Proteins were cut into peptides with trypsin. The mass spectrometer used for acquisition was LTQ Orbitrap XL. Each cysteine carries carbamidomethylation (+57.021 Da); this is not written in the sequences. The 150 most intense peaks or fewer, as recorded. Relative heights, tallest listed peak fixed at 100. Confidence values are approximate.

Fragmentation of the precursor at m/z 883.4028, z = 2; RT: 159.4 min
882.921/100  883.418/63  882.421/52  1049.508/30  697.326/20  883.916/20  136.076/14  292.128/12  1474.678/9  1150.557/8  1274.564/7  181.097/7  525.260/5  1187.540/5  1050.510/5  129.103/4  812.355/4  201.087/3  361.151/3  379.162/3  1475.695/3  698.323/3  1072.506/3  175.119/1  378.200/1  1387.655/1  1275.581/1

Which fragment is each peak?
697.326 = y6; 812.355 = y7; 1072.506 = y9; 1187.540 = y10; 1274.564 = y11; 1387.655 = y12; 1474.678 = y13; 292.128 = b2; 379.162 = b3; 129.103 = y1-18; 361.151 = b3-18; 136.076 = imm. Y; 698.323 = y6 M+1

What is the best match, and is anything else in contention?
YQSLSDFLDPNDHSK [99%]